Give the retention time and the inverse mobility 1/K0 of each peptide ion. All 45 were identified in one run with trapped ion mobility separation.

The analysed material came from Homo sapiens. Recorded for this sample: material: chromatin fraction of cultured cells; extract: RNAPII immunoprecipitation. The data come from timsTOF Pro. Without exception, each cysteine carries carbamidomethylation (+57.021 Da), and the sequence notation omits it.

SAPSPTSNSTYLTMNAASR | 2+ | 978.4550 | 21.0 min | 1.122
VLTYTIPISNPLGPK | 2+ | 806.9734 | 34.8 min | 1.046
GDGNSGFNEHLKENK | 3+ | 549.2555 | 8.7 min | 0.784
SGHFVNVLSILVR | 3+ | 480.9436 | 38.0 min | 0.776
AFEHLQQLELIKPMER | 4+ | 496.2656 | 28.4 min | 0.821
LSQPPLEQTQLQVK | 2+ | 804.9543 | 22.9 min | 1.012
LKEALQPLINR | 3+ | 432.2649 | 19.9 min | 0.725
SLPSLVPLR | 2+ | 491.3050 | 30.3 min | 0.823
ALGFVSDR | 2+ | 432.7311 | 18.9 min | 0.784
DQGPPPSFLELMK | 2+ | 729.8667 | 38.2 min | 0.954
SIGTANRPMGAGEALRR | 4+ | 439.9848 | 12.5 min | 0.766
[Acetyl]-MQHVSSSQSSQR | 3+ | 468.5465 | 9.4 min | 0.763
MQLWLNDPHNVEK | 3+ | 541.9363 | 24.6 min | 0.800
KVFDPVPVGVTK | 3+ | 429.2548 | 21.1 min | 0.809
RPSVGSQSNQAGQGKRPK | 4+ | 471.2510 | 4.5 min | 0.747
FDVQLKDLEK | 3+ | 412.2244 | 24.2 min | 0.726
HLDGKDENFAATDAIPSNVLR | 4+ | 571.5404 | 25.2 min | 0.856
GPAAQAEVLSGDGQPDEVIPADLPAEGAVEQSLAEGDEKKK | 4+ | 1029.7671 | 32.4 min | 0.960
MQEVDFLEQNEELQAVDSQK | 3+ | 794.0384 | 31.7 min | 0.992
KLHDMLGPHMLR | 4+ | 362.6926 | 16.8 min | 0.727
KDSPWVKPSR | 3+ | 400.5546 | 8.8 min | 0.726
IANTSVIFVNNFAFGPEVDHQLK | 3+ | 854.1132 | 37.3 min | 0.944
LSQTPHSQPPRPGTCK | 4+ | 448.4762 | 7.2 min | 0.798
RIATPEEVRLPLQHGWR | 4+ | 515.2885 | 22.9 min | 0.813
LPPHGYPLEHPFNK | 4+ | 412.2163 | 18.1 min | 0.747
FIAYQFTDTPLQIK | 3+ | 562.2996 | 35.6 min | 0.823
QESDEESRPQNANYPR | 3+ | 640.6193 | 8.9 min | 0.816
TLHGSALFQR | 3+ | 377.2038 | 15.8 min | 0.702
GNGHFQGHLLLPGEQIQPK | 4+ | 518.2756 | 21.5 min | 0.824
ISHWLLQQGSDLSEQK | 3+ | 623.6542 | 24.1 min | 0.854
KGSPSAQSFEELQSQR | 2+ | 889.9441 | 16.7 min | 1.043
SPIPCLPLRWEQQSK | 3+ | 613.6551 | 30.1 min | 0.825
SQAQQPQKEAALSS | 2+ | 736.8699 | 9.5 min | 0.948
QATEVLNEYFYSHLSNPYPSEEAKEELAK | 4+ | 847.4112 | 31.4 min | 0.976
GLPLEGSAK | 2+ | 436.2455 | 15.7 min | 0.768
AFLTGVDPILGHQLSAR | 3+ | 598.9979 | 32.1 min | 0.852
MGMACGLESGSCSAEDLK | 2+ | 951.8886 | 21.6 min | 1.097
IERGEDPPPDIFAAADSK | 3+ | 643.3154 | 23.5 min | 0.828
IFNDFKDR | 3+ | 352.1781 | 15.4 min | 0.702
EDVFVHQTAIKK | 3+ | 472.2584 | 12.8 min | 0.742
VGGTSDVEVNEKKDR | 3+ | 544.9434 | 7.1 min | 0.793
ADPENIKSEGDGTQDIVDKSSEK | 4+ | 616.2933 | 13.8 min | 0.869
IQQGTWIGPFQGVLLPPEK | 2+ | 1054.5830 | 41.8 min | 1.194
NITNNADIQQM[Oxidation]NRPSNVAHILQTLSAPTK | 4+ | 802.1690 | 29.5 min | 0.909
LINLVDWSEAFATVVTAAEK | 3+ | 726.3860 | 42.9 min | 0.982